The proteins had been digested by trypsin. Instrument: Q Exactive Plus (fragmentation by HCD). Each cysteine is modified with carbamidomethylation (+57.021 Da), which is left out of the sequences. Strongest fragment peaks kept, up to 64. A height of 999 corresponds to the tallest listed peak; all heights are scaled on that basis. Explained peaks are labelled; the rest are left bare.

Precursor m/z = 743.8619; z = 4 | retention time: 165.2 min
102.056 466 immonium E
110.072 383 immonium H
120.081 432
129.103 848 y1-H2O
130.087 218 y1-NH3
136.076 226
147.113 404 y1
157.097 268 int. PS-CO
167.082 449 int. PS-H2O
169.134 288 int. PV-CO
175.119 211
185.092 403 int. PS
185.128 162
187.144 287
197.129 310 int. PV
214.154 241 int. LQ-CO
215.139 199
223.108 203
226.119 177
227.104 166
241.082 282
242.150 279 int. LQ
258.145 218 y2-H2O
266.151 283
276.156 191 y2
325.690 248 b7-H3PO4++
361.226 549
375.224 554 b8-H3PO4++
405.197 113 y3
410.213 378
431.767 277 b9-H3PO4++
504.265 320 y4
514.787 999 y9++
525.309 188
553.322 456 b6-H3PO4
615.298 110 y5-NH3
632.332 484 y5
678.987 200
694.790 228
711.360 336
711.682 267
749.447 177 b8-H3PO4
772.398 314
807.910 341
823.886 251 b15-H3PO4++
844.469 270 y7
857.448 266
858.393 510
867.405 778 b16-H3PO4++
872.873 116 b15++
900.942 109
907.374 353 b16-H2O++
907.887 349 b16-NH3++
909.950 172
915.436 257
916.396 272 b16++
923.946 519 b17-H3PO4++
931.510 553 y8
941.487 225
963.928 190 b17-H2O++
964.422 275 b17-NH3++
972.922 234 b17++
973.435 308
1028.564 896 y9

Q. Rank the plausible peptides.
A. RKGAAS[Phospho]PVLQEDHCDSLPSVLQVEEK
Confidence: firm

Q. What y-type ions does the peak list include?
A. y1, y2, y3, y4, y5, y7, y8 and y9.

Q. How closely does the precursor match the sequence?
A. Theory gives m/z 743.8600; the error is then +2.5 ppm.